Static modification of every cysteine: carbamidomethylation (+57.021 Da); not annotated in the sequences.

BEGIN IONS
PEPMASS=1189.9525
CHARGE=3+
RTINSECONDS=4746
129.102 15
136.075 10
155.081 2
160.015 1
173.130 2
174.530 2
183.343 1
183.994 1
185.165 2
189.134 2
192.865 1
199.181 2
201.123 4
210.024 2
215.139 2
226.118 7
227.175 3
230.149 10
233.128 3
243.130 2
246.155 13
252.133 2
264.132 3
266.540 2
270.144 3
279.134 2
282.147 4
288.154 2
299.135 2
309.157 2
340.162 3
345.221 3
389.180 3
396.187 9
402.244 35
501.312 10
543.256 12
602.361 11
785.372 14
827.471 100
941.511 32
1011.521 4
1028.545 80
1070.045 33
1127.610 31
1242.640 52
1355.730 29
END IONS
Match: LITKPQNLNDAYGPPSNFLEIDVSNPQTVGVGR[+14.0157]
Estimated confidence: tentative, 40%
Competing matches: something else - tentative, 60%
Precursor neutral mass: 3566.836 Da
Assigned peaks: [(136.075, "immonium Y"), (155.081, "internal-GP"), (173.130, "internal-TV-CO"), (189.134, "y1"), (199.181, "a2"), (201.123, "internal-TV"), (215.139, "internal-IT"), (226.118, "internal-PQ"), (227.175, "b2"), (230.149, "internal-TK"), (246.155, "y2"), (252.133, "internal-GPP"), (299.135, "internal-PSN"), (340.162, "internal-PQN"), (345.221, "y3"), (389.180, "internal-AYGP"), (396.187, "internal-PPSN"), (402.244, "y4"), (501.312, "y5"), (543.256, "internal-PPSNF"), (602.361, "y6"), (827.471, "y8"), (941.511, "y9"), (1011.521, "y10-NH3"), (1028.545, "y10"), (1127.610, "y11"), (1242.640, "y12"), (1355.730, "y13")]

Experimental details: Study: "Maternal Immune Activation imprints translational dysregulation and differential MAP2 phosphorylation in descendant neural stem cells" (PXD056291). The sample analysed here came from Mus musculus. Sample details: material: neural stem cell line from fetal forebrain. Enzyme: trypsin. MS/MS acquired on Q Exactive.